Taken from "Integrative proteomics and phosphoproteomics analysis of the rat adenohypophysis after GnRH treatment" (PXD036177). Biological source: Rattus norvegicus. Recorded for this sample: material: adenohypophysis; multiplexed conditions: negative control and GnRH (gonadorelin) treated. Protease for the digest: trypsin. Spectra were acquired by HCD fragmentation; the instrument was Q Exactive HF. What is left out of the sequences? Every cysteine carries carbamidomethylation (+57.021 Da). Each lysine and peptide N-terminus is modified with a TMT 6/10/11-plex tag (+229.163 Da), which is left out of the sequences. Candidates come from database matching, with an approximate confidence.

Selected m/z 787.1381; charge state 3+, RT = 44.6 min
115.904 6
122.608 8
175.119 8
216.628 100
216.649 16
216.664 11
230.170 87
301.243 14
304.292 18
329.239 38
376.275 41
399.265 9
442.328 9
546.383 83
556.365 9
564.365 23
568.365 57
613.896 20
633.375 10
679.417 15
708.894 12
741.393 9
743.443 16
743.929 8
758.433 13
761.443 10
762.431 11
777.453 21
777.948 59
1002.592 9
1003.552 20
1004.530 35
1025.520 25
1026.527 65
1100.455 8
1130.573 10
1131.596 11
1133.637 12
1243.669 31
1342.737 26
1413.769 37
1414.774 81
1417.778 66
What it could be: {"KGLELQVMQLQQEK": "99%"}
Calculated mass: 2358.3913 Da
Precursor error: +0.5 ppm
Explained intensity: 23%
Backbone bonds with an ion: 7 of 13
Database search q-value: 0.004
Species: Rattus norvegicus
Assignments:
tag ion	230.170
y1+	376.275
b6++	564.365
b7++	613.896
y3+	633.375
b8++	679.417
b9++	743.443
y4+	761.443
y6+	1002.592
y7+	1133.637
y9-H2O+	1342.737